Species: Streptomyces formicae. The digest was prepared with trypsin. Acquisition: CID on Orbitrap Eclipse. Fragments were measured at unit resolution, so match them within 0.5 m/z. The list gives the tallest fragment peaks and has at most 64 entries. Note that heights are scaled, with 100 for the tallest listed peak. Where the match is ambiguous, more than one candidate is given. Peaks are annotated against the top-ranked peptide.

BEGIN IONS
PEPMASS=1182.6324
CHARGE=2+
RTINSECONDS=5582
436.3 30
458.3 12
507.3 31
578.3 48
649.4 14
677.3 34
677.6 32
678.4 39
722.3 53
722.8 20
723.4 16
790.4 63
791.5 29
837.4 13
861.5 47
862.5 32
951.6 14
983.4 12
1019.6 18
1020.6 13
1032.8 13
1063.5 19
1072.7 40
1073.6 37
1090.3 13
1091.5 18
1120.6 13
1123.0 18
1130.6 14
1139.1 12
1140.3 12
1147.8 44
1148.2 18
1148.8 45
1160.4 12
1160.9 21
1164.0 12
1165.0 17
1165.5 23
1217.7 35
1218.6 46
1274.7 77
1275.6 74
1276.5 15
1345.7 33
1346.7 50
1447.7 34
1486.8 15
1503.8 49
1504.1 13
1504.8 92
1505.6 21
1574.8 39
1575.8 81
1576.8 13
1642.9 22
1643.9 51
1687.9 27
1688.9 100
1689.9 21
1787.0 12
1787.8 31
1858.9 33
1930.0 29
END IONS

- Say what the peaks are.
  458.3 = y4 | 722.3 = y6 +TY | 837.4 = y7 +D | 1063.5 = y9 +LL | 1120.6 = y10 +G | 1217.7 = y11 +P | 1274.7 = y12 +G | 1345.7 = y13 +A | 1503.8 = y15 +GT | 1574.8 = y16 +A | 1687.9 = y17 +L | 1787.0 = y18 +V | 436.3 = b1 +(+304.21)-M | 507.3 = b2 +A | 578.3 = b3 +A | 677.3 = b4 +V | 790.4 = b5 +L | 861.5 = b6 +A | 1019.6 = b8 +GT | 1147.8 = b10 +AG | 1642.9 = b15 | 1486.8 = y15-NH3 | 1072.7 = b9-H2O | 649.4 = a4 | 791.5 = b5 iso1 | 862.5 = b6 iso1 | 1020.6 = b8 iso1 | 1275.6 = y12 iso1

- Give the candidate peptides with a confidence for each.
  (+304.21)-MAAVLAGTAGPGLLDTYGPER - 0.99

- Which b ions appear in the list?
  b1, b2, b3, b4, b5, b6, b8, b10 and b15.

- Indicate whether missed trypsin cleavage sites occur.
  Count: 0.

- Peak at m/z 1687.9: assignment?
  The peak at m/z 1687.9 belongs to y17, i.e. the last 17 residues (LAGTAGPGLLDTYGPER), charge 1+.

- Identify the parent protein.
  Monooxygenase (KY5_6676, A0A291QJQ1), residues 325 to 345.